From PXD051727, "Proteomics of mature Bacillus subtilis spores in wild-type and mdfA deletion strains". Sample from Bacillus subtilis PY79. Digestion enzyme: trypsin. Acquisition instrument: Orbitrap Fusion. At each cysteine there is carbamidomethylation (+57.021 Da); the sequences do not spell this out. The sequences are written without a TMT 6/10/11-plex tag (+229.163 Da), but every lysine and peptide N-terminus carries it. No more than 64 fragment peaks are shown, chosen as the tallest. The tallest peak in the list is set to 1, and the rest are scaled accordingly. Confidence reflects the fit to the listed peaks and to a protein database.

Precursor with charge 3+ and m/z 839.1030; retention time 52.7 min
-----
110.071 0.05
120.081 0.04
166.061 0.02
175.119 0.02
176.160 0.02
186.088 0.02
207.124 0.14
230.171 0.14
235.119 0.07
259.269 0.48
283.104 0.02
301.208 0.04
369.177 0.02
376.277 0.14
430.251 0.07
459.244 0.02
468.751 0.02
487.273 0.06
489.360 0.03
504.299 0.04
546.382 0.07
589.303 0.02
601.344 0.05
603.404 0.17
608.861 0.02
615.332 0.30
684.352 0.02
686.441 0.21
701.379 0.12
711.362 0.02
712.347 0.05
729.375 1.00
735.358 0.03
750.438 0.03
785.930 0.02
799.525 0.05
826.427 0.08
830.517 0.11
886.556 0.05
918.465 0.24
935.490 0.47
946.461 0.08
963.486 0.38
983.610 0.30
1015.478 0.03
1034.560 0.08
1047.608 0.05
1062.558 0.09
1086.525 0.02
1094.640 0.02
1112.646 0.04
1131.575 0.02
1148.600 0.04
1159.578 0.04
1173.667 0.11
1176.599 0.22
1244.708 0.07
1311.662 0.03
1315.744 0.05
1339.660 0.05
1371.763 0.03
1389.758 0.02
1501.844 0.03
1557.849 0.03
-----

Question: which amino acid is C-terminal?
Lysine (K)

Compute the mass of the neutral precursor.
Result 2514.287 Da; calc: (m/z − 1.00728) × 3.

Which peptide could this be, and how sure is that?
AEGQNPHVNYEPSIM[Oxidation]GGLK
ID confidence: very high

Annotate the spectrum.
110.071: imm(H)
186.088: GQ internal
207.124: PH-CO internal
230.171: whole tag
235.119: PH internal
301.208: b(1)
376.277: y(1)
430.251: b(2)
487.273: b(3)
489.360: y(2)
546.382: y(3)
603.404: y(4)
615.332: b(4)
686.441: y(5)-CH4SO
701.379: a(5)
711.362: b(5)-H2O
712.347: b(5)-NH3
729.375: b(5)
750.438: y(5)
799.525: y(6)-CH4SO
826.427: b(6)
886.556: y(7)-CH4SO
935.490: a(7)
946.461: b(7)-NH3
963.486: b(7)
983.610: y(8)-CH4SO
1034.560: a(8)
1047.608: y(8)
1062.558: b(8)
1148.600: a(9)
1159.578: b(9)-NH3
1176.599: b(9)
1311.662: a(10)
1339.660: b(10)
1389.758: y(11)-CH4SO

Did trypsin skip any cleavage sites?
Zero missed sites.

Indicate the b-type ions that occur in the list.
b1, b2, b3, b4, b5, b6, b7, b8, b9 and b10.

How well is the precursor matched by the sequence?
The error is -2.8 ppm, given a calculated m/z of 839.1054.

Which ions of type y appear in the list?
y1, y2, y3, y4, y5 and y8.